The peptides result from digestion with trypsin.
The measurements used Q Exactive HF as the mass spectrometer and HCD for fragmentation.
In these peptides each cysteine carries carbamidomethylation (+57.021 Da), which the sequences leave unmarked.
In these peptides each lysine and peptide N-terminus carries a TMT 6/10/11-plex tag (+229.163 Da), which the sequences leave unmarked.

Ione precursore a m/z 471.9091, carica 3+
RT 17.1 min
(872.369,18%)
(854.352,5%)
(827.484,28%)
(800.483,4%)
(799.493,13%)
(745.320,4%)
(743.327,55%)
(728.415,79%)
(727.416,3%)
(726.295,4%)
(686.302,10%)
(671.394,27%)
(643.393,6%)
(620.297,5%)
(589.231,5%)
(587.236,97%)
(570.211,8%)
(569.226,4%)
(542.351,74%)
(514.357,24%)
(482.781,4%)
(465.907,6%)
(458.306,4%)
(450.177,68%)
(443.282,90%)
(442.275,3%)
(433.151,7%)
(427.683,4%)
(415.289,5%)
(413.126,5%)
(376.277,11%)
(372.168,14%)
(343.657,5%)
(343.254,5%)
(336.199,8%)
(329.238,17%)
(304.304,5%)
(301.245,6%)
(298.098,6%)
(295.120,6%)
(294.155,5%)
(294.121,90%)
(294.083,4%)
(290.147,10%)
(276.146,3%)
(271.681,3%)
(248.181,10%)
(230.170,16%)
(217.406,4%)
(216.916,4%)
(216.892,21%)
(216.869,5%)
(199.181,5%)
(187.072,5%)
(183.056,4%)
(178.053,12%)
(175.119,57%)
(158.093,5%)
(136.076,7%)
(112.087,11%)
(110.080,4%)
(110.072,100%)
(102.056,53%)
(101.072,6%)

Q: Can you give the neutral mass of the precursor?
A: Subtract 1.00728 from the m/z and multiply the result by 3: 1412.705 Da.

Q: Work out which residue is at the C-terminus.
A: The residue is arginine (R).

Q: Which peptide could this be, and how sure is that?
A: VNVEGVHCDR
Confidence: 99%

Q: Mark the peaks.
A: 102.06 is imm E | 110.07 is imm H | 112.09 is imm R-NH3 | 158.09 is y1-NH3 | 175.12 is y1 | 187.07 is internal EG | 230.17 is intact tag | 290.15 is y2 | 294.12 is y4 2+ | 294.16 is internal GVH | 298.10 is internal HC | 301.25 is a1 | 329.24 is b1 | 343.66 is y5 2+ | 372.17 is y6 2+ | 413.13 is internal HCD | 415.29 is a2 | 427.68 is y7-H2O 2+ | 433.15 is y3-NH3 | 443.28 is b2 | 450.18 is y3 | 465.91 is prec-H2O 3+ | 514.36 is a3 | 542.35 is b3 | 569.23 is y4-H2O | 570.21 is y4-NH3 | 587.24 is y4 | 671.39 is b4 | 686.30 is y5 | 726.30 is y6-NH3 | 728.42 is b5 | 743.33 is y6 | 799.49 is a6 | 827.48 is b6 | 854.35 is y7-H2O | 872.37 is y7